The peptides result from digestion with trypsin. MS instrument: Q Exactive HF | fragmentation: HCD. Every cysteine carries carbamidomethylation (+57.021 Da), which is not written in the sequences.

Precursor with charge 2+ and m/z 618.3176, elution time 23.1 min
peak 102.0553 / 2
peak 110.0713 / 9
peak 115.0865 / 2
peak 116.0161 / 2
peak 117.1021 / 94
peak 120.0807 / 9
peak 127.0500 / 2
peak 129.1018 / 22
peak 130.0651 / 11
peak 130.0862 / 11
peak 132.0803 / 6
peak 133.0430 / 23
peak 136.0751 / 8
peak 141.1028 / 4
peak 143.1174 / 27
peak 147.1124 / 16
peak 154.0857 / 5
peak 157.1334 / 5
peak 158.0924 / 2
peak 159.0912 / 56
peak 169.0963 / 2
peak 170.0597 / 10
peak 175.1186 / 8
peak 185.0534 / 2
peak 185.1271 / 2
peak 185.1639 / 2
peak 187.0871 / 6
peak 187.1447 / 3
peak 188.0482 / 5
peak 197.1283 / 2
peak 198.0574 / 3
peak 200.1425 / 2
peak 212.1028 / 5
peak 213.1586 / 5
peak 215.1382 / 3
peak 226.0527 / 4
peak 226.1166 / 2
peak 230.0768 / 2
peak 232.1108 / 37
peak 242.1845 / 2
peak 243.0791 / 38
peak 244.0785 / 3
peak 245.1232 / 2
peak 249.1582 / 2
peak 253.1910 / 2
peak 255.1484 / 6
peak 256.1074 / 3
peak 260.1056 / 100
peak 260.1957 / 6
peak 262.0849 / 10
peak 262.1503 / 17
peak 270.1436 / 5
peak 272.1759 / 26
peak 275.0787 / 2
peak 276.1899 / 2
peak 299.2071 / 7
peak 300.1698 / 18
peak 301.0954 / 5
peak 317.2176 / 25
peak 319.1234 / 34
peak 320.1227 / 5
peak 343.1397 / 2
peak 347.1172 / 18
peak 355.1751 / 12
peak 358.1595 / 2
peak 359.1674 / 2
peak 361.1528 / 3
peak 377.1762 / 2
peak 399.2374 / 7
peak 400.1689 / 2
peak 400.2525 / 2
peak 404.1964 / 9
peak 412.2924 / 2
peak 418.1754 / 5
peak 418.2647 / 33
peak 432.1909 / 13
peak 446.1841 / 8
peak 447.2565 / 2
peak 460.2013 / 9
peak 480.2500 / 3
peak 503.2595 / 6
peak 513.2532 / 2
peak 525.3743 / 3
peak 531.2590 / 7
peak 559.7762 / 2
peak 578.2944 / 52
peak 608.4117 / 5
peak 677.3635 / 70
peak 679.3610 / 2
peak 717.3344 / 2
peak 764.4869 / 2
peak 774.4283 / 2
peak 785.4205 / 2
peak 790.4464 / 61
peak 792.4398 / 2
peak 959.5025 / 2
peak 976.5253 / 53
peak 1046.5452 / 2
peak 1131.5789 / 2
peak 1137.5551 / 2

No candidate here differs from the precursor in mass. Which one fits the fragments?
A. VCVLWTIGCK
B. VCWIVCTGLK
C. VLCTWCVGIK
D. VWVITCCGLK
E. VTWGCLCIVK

B, namely VCWIVCTGLK. Matched b and y ions stand at 4 for A, 10 for B, 4 for C, 3 for D and 2 for E.

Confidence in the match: 0.99
Identified fragments: {"260.1056": "b2", "677.3635": "y6", "790.4464": "y7", "159.0912": "immonium W", "976.5253": "y8", "578.2944": "y5", "232.1108": "a2", "319.1234": "int(CW-28)", "418.2647": "y4", "272.1759": "int(WI-28)", "317.2176": "y3", "133.0430": "immonium C(cam)", "129.1018": "y1-18", "347.1172": "int(CW)", "300.1698": "int(WI)", "147.1124": "y1", "432.1909": "int(CTGL)", "130.0862": "y1-17", "262.0849": "int(CT)", "460.2013": "int(CWI)", "446.1841": "b3", "399.2374": "int(WIV)", "299.2071": "y3-18", "260.1957": "y2", "213.1586": "int(IV)", "418.1754": "int(VCTG)", "480.2500": "y8-17^2+", "361.1528": "int(VCT)", "400.2525": "y4-18", "959.5025": "y8-17", "343.1397": "int(VCT-18)", "242.1845": "y2-18", "185.1639": "int(IV-28)", "559.7762": "y9-18^2+"}